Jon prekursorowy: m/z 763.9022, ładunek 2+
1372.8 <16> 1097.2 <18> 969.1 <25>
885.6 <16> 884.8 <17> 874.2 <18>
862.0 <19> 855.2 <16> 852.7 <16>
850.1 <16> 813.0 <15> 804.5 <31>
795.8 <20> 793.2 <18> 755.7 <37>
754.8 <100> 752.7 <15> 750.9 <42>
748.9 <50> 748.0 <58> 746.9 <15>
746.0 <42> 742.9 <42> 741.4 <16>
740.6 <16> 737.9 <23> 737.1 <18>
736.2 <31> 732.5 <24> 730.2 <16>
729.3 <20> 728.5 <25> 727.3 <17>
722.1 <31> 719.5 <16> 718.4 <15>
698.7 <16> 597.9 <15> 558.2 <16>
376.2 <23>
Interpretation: [TMT6plex]-SLQTIC[Carbamidomethyl]SWFR, probability 90%
Calculated mass: 1525.7914 Da; Explained intensity: 18%; Species: Mus musculus; Observed mass: 1525.790 Da
Labelled peaks: {"b3": 558.2, "precursor-H2O^2+": 754.8, "y6-H2O": 850.1, "y7": 969.1, "y8": 1097.2}

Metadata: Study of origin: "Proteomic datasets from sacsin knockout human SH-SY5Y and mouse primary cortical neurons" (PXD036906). The analysed material came from Mus musculus. The sample was digested using trypsin. Fragmented by CID. Fragment masses are of low resolution, good to about 0.5 m/z.